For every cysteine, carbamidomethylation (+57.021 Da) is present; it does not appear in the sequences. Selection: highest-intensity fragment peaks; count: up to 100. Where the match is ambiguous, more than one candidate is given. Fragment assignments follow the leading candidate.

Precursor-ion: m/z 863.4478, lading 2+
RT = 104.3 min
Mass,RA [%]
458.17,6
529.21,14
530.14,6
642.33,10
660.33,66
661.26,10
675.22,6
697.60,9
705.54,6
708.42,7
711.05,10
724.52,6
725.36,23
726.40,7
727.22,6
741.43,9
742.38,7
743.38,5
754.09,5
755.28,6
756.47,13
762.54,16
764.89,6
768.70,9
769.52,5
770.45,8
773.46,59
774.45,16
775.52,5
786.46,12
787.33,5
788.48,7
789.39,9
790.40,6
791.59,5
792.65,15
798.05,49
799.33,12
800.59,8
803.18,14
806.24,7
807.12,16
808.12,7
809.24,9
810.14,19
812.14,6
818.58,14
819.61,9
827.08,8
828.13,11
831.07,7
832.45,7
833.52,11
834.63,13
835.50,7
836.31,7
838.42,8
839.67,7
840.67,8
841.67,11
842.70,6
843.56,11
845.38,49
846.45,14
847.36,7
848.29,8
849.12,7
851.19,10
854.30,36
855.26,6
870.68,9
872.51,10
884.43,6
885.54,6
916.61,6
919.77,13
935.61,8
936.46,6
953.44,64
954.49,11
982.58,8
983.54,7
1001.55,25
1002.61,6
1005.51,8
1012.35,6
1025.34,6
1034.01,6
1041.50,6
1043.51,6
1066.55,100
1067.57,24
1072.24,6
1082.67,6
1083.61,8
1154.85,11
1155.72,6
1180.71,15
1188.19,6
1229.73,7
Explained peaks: y6 = 660.33, y7 = 773.46, y8 = 872.51, y9 = 1001.55, y11 = 1229.73, b7 = 725.36, b9 = 953.44, b10 = 1066.55, b11 = 1180.71, y6-H2O = 642.33, b7-NH3 = 708.42, y6 M+1 = 661.26, b7 M+1 = 726.40, y7 M+1 = 774.45, b9 M+1 = 954.49, y9 M+1 = 1002.61, b10 M+1 = 1067.57
ID: VNPADDIEVINTELAL (90%)
Bonds covered: 6 of 15
Source protein: Ribosome-binding ATPase YchF (ychF, P0ABU3)
Protein positions: 119-134
Peptide ends: one end was not made by the enzyme
Stretches of unproven order: V1-D5, D6-I7, T12-L16

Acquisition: The sample comes from Escherichia coli. The digest was prepared with trypsin. The data were collected using CID fragmentation. The fragment scans are low resolution (about ±0.5 m/z).